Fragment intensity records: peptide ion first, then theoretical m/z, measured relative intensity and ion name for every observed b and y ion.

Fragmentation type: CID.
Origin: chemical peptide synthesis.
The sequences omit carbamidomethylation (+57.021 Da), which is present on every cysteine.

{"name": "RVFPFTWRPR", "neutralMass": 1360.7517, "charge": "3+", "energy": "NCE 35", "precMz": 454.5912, "data": {"136.5895": [1, "y2(2+)"], "175.1190": [15, "y1"], "202.1263": [1, "b3(2+)"], "214.6400": [2, "y3(2+)"], "250.6526": [11, "b4(2+)"], "256.1768": [7, "b2"], "272.1717": [37, "y2"], "307.6797": [19, "y4(2+)"], "324.1868": [6, "b5(2+)"], "358.2036": [19, "y5(2+)"], "403.2452": [94, "b3"], "428.2728": [34, "y3"], "431.7378": [10, "y6(2+)"], "467.7503": [1, "b7(2+)"], "480.2641": [41, "y7(2+)"], "500.2980": [5, "b4"], "545.8009": [28, "b8(2+)"], "553.7983": [100, "y8(2+)"], "594.3273": [38, "b9(2+)"], "603.3326": [85, "y9(2+)"], "614.3521": [19, "y4"], "647.3664": [48, "b5"], "715.3998": [10, "y5"], "748.4141": [18, "b6"], "862.4683": [1, "y6"], "934.4934": [3, "b7"], "959.5210": [6, "y7"], "1090.5945": [1, "b8"], "1106.5894": [1, "y8"], "1205.6578": [1, "y9"]}}

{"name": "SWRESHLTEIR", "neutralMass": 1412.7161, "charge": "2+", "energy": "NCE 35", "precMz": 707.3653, "data": {"274.1186": [4, "b2"], "288.2030": [54, "y2"], "316.1923": [1, "y5(2+)"], "323.6508": [1, "b5(2+)"], "384.7218": [1, "y6(2+)"], "392.1803": [2, "b6(2+)"], "417.2456": [2, "y3"], "428.2378": [1, "y7(2+)"], "430.2197": [8, "b3"], "448.7223": [6, "b7(2+)"], "492.7591": [1, "y8(2+)"], "499.2462": [5, "b8(2+)"], "518.2933": [9, "y4"], "559.2623": [8, "b4"], "563.7675": [20, "b9(2+)"], "570.8096": [10, "y9(2+)"], "620.3094": [10, "b10(2+)"], "631.3774": [7, "y5"], "646.2944": [6, "b5"], "663.8493": [7, "y10(2+)"], "768.4363": [10, "y6"], "783.3533": [8, "b6"], "855.4683": [21, "y7"], "896.4373": [11, "b7"], "984.5109": [21, "y8"], "997.4850": [4, "b8"], "1126.5276": [100, "b9"], "1140.6119": [1, "y9"], "1239.6117": [17, "b10"]}}

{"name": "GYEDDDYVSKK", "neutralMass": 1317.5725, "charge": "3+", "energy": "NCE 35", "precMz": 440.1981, "data": {"138.1075": [1, "y2(2+)"], "147.1128": [1, "y1"], "221.0921": [98, "b2"], "231.1577": [1, "y4(2+)"], "275.2078": [1, "y2"], "312.6894": [15, "y5(2+)"], "350.1347": [7, "b3"], "362.2398": [10, "y3"], "370.2029": [9, "y6(2+)"], "461.3082": [5, "y4"], "465.1616": [3, "b4"], "485.2298": [100, "y8(2+)"], "580.1885": [2, "b5"], "586.7407": [2, "b10(2+)"], "624.3715": [4, "y5"], "631.2828": [5, "y10(2+)"], "695.2155": [7, "b6"], "739.3985": [2, "y6"], "854.4254": [1, "y7"], "858.2788": [2, "b7"], "957.3472": [1, "b8"]}}

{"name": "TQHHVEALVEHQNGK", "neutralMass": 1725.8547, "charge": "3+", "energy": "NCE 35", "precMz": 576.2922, "data": {"184.0899": [1, "b3(2+)"], "204.1343": [1, "y2"], "230.1135": [9, "b2"], "292.1510": [7, "y5(2+)"], "302.1535": [1, "b5(2+)"], "318.1772": [4, "y3"], "366.6748": [3, "b6(2+)"], "367.1725": [8, "b3"], "402.1934": [14, "b7(2+)"], "406.2065": [9, "y7(2+)"], "446.2358": [9, "y4"], "458.7354": [30, "b8(2+)"], "462.7485": [9, "y8(2+)"], "498.2671": [11, "y9(2+)"], "504.2314": [7, "b4"], "508.2696": [22, "b9(2+)"], "562.7884": [5, "y10(2+)"], "583.2947": [10, "y5"], "603.2997": [6, "b5"], "612.3226": [14, "y11(2+)"], "641.3204": [8, "b11(2+)"], "680.8521": [51, "y12(2+)"], "705.3497": [5, "b12(2+)"], "712.3373": [25, "y6"], "732.3423": [10, "b6"], "749.3815": [100, "y13(2+)"], "762.3711": [4, "b13(2+)"], "790.8818": [6, "b14(2+)"], "803.3795": [9, "b7"], "811.4057": [17, "y7"], "813.4108": [2, "y14(2+)"], "916.4636": [10, "b8"], "924.4897": [5, "y8"], "995.5269": [3, "y9"], "1015.5320": [4, "b9"], "1124.5695": [1, "y10"], "1144.5746": [3, "b10"], "1223.6378": [2, "y11"], "1281.6334": [1, "b11"]}}

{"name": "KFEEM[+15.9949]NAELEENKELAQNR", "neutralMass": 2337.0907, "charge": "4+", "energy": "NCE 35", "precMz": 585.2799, "data": {"175.1190": [1, "y1"], "203.1103": [1, "b3(2+)"], "209.1139": [1, "y3(2+)"], "244.6324": [4, "y4(2+)"], "267.6316": [1, "b4(2+)"], "276.1707": [1, "b2"], "289.1619": [5, "y2"], "301.1745": [3, "y5(2+)"], "324.8456": [1, "y8(3+)"], "341.1493": [3, "b5(2+)"], "365.6957": [1, "y6(2+)"], "398.1707": [7, "b6(2+)"], "405.2133": [4, "b3"], "417.2205": [30, "y3"], "429.7432": [1, "y7(2+)"], "433.6893": [35, "b7(2+)"], "486.7647": [6, "y8(2+)"], "488.2576": [30, "y4"], "491.5828": [4, "y12(3+)"], "498.2106": [25, "b8(2+)"], "515.2619": [4, "y13(3+)"], "534.2559": [3, "b4"], "536.9119": [4, "b13(3+)"], "551.2860": [28, "y9(2+)"], "553.2762": [2, "y14(3+)"], "554.7526": [20, "b9(2+)"], "601.3416": [8, "y5"], "602.2880": [4, "y15(3+)"], "615.8073": [34, "y10(2+)"], "617.6207": [10, "b15(3+)"], "619.2739": [11, "b10(2+)"], "641.2998": [16, "b16(3+)"], "672.3493": [100, "y11(2+)"], "681.2913": [4, "b5"], "683.7952": [6, "b11(2+)"], "683.9860": [6, "b17(3+)"], "688.3164": [1, "y17(3+)"], "730.3842": [1, "y6"], "736.8706": [88, "y12(2+)"], "737.3392": [88, "y18(3+)"], "772.3892": [6, "y13(2+)"], "795.3342": [10, "b6"], "804.8641": [7, "b13(2+)"], "829.4106": [5, "y14(2+)"], "858.4792": [1, "y7"], "866.3713": [8, "b7"], "869.3854": [53, "b14(2+)"], "925.9275": [26, "b15(2+)"], "961.4460": [3, "b16(2+)"], "967.4496": [1, "y16(2+)"], "972.5221": [1, "y8"], "995.4139": [11, "b8"], "1025.4753": [1, "b17(2+)"], "1031.9709": [1, "y17(2+)"], "1082.4968": [1, "b18(2+)"], "1101.5647": [1, "y9"], "1108.4979": [1, "b9"], "1237.5405": [1, "b10"], "1366.5831": [1, "b11"], "1480.6261": [1, "b12"]}}

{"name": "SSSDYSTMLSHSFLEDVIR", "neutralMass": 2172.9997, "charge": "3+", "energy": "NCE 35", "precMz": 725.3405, "data": {"262.1034": [1, "b3"], "288.2030": [2, "y2"], "316.1741": [1, "y5(2+)"], "372.7162": [3, "y6(2+)"], "377.1303": [3, "b4"], "387.2714": [4, "y3"], "446.2504": [1, "y7(2+)"], "502.2984": [12, "y4"], "540.1936": [5, "b5"], "558.2958": [8, "y9(2+)"], "598.7480": [2, "b11(2+)"], "601.8118": [12, "y10(2+)"], "627.2256": [1, "b6"], "631.3409": [17, "y5"], "642.2640": [6, "b12(2+)"], "658.3539": [17, "y11(2+)"], "715.7983": [14, "b13(2+)"], "723.8741": [1, "y12(2+)"], "744.4250": [18, "y6"], "772.3403": [6, "b14(2+)"], "774.3979": [18, "y13(2+)"], "817.9140": [55, "y14(2+)"], "836.8616": [3, "b15(2+)"], "859.3138": [3, "b8"], "891.4935": [5, "y7"], "894.3751": [5, "b16(2+)"], "899.4456": [31, "y15(2+)"], "956.9591": [28, "y16(2+)"], "972.3979": [2, "b9"], "978.5255": [5, "y8"], "1000.4513": [100, "b18(2+)"], "1000.4751": [100, "y17(2+)"], "1059.4299": [2, "b10"], "1115.5844": [1, "y9"], "1196.4888": [1, "b11"], "1202.6165": [1, "y10"], "1283.5209": [1, "b12"], "1315.7004": [1, "y11"], "1430.5892": [1, "b13"], "1543.6733": [1, "b14"], "1672.7159": [1, "b15"]}}

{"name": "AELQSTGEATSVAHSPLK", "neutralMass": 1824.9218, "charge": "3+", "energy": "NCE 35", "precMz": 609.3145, "data": {"201.0870": [8, "b2"], "260.1969": [1, "y2"], "314.1711": [5, "b3"], "326.6925": [1, "y6(2+)"], "357.2496": [1, "y3"], "419.7427": [1, "y8(2+)"], "442.2296": [3, "b4"], "444.2816": [1, "y4"], "470.2665": [1, "y9(2+)"], "505.7851": [1, "y10(2+)"], "529.2617": [1, "b5"], "570.3064": [1, "y11(2+)"], "581.3406": [1, "y5"], "598.8171": [11, "y12(2+)"], "630.3093": [1, "b6"], "649.3409": [9, "y13(2+)"], "652.3777": [2, "y6"], "687.3308": [1, "b7"], "692.8570": [51, "y14(2+)"], "735.3470": [1, "b15(2+)"], "751.4461": [1, "y7"], "756.8863": [51, "y15(2+)"], "813.4283": [100, "y16(2+)"], "816.3734": [1, "b8"], "838.4781": [1, "y8"], "840.4154": [1, "b17(2+)"], "887.4105": [1, "b9"], "939.5258": [1, "y9"], "988.4582": [1, "b10"], "1139.6055": [1, "y11"], "1196.6270": [1, "y12"]}}

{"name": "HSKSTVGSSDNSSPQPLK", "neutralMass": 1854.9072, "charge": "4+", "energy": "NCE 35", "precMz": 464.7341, "data": {"147.1128": [3, "y1"], "177.1002": [1, "b3(2+)"], "179.1284": [2, "y3(2+)"], "181.0958": [1, "b5(3+)"], "214.1186": [1, "b6(3+)"], "225.0982": [1, "b2"], "233.1258": [1, "b7(3+)"], "243.1577": [1, "y4(2+)"], "260.1969": [1, "y2"], "262.1364": [1, "b8(3+)"], "271.1401": [1, "b5(2+)"], "291.1471": [1, "b9(3+)"], "291.6841": [39, "y5(2+)"], "320.6743": [1, "b6(2+)"], "329.4894": [1, "b10(3+)"], "335.2001": [10, "y6(2+)"], "349.1850": [1, "b7(2+)"], "353.1932": [1, "b3"], "357.2496": [12, "y3"], "367.5038": [4, "b11(3+)"], "378.7162": [5, "y7(2+)"], "392.7010": [1, "b8(2+)"], "396.5144": [28, "b12(3+)"], "425.5251": [38, "b13(3+)"], "435.7376": [4, "y8(2+)"], "436.2170": [4, "b9(2+)"], "440.2252": [1, "b4"], "457.8760": [2, "b14(3+)"], "485.3082": [2, "y4"], "493.7305": [12, "b10(2+)"], "500.5622": [4, "b15(3+)"], "532.9131": [7, "b16(3+)"], "550.7520": [20, "b11(2+)"], "570.6078": [18, "b17(3+)"], "573.6234": [1, "y17(3+)"], "580.2831": [1, "y11(2+)"], "582.3610": [100, "y5"], "594.2680": [25, "b12(2+)"], "608.7938": [1, "y12(2+)"], "637.7840": [16, "b13(2+)"], "640.3413": [1, "b6"], "658.3281": [1, "y13(2+)"], "669.3930": [15, "y6"], "686.3104": [1, "b14(2+)"], "697.3628": [1, "b7"], "750.3397": [6, "b15(2+)"], "756.4250": [3, "y7"], "784.3948": [1, "b8"], "816.4154": [1, "y16(2+)"], "859.9314": [1, "y17(2+)"], "870.4680": [1, "y8"], "871.4268": [1, "b9"]}}

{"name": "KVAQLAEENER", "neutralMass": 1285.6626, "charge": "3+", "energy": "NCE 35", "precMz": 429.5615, "data": {"150.1075": [1, "b3(2+)"], "152.5844": [1, "y2(2+)"], "175.1190": [4, "y1"], "209.6059": [1, "y3(2+)"], "214.1368": [1, "b4(2+)"], "228.1707": [2, "b2"], "270.6788": [17, "b5(2+)"], "274.1272": [5, "y4(2+)"], "299.2078": [4, "b3"], "304.1616": [5, "y2"], "306.1974": [100, "b6(2+)"], "338.6485": [21, "y5(2+)"], "370.7187": [33, "b7(2+)"], "374.1670": [19, "y6(2+)"], "418.2045": [40, "y3"], "427.2664": [1, "b4"], "435.2400": [1, "b8(2+)"], "492.2614": [5, "b9(2+)"], "494.7383": [2, "y8(2+)"], "530.2569": [7, "y9(2+)"], "540.3504": [57, "b5"], "547.2471": [41, "y4"], "556.7828": [3, "b10(2+)"], "579.7911": [2, "y10(2+)"], "611.3875": [26, "b6"], "676.2897": [84, "y5"], "740.4301": [6, "b7"], "747.3268": [8, "y6"], "860.4108": [1, "y7"], "869.4727": [1, "b8"]}}

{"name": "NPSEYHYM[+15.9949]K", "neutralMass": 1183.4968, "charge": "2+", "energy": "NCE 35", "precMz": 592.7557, "data": {"212.1030": [11, "b2"], "294.1482": [8, "y2"], "297.6389": [1, "y4(2+)"], "299.1350": [3, "b3"], "379.1705": [4, "y5(2+)"], "428.1776": [8, "b4"], "443.6918": [2, "y6(2+)"], "446.1852": [6, "b7(2+)"], "457.2115": [28, "y3"], "487.2078": [92, "y7(2+)"], "519.7029": [7, "b8(2+)"], "535.7342": [100, "y8(2+)"], "728.2998": [20, "b6"], "757.3338": [45, "y5"], "886.3763": [34, "y6"], "891.3632": [11, "b7"], "973.4084": [28, "y7"], "1038.3986": [11, "b8"], "1070.4612": [2, "y8"]}}

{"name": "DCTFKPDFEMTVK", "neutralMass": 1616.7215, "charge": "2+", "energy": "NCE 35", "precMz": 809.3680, "data": {"246.1812": [2, "y2"], "276.0649": [5, "b2"], "347.2289": [3, "y3"], "375.1680": [1, "b6(2+)"], "377.1125": [7, "b3"], "432.6815": [2, "b7(2+)"], "435.2073": [1, "y7(2+)"], "478.2694": [11, "y4"], "483.7337": [1, "y8(2+)"], "506.2157": [13, "b8(2+)"], "524.1810": [4, "b4"], "547.7812": [4, "y9(2+)"], "570.7369": [1, "b9(2+)"], "607.3120": [3, "y5"], "621.3154": [4, "y10(2+)"], "636.2572": [2, "b10(2+)"], "652.2759": [3, "b5"], "671.8392": [12, "y11(2+)"], "686.7811": [3, "b11(2+)"], "736.3152": [3, "b12(2+)"], "749.3287": [4, "b6"], "751.8546": [70, "y12(2+)"], "754.3804": [18, "y6"], "864.3557": [9, "b7"], "869.4073": [3, "y7"], "966.4601": [100, "y8"], "1011.4241": [2, "b8"], "1094.5551": [22, "y9"], "1140.4667": [11, "b9"], "1241.6234": [11, "y10"], "1271.5071": [3, "b10"], "1342.6711": [5, "y11"], "1372.5548": [5, "b11"], "1471.6232": [7, "b12"]}}

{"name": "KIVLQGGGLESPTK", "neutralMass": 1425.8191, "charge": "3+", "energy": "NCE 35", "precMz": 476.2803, "data": {"147.1128": [1, "y1"], "171.1310": [2, "b3(2+)"], "173.1103": [1, "y3(2+)"], "216.6263": [1, "y4(2+)"], "227.6730": [1, "b4(2+)"], "242.1863": [5, "b2"], "248.1605": [2, "y2"], "281.1476": [3, "y5(2+)"], "291.7023": [22, "b5(2+)"], "320.2130": [8, "b6(2+)"], "337.6896": [13, "y6(2+)"], "341.2547": [14, "b3"], "345.2133": [8, "y3"], "348.7238": [17, "b7(2+)"], "366.2003": [18, "y7(2+)"], "377.2345": [10, "b8(2+)"], "394.7111": [13, "y8(2+)"], "423.2218": [34, "y9(2+)"], "432.2453": [35, "y4"], "433.7766": [50, "b9(2+)"], "454.3388": [26, "b4"], "487.2511": [7, "y10(2+)"], "498.2979": [33, "b10(2+)"], "541.8138": [10, "b11(2+)"], "543.7931": [26, "y11(2+)"], "561.2878": [100, "y5"], "582.3973": [19, "b5"], "590.3402": [1, "b12(2+)"], "593.3273": [8, "y12(2+)"], "639.4188": [9, "b6"], "640.8641": [10, "b13(2+)"], "649.8694": [2, "y13(2+)"], "674.3719": [11, "y6"], "696.4403": [11, "b7"], "731.3934": [16, "y7"], "753.4617": [22, "b8"], "788.4149": [5, "y8"], "845.4363": [22, "y9"], "866.5458": [4, "b9"], "995.5884": [1, "b10"], "1082.6205": [1, "b11"], "1086.5790": [1, "y11"]}}

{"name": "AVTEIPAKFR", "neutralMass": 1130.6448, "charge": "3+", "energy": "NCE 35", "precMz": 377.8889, "data": {"171.1128": [100, "b2"], "175.1190": [1, "y1"], "225.6448": [1, "y3(2+)"], "261.1634": [1, "y4(2+)"], "272.1605": [6, "b3"], "309.6897": [2, "y5(2+)"], "322.1874": [3, "y2"], "366.2318": [36, "y6(2+)"], "401.2031": [1, "b4"], "405.7396": [1, "b8(2+)"], "430.7531": [27, "y7(2+)"], "450.2823": [1, "y3"], "514.2871": [1, "b5"], "530.8111": [12, "y9(2+)"], "611.3399": [1, "b6"], "618.3722": [4, "y5"], "682.3770": [1, "b7"], "731.4563": [1, "y6"], "860.4988": [1, "y7"]}}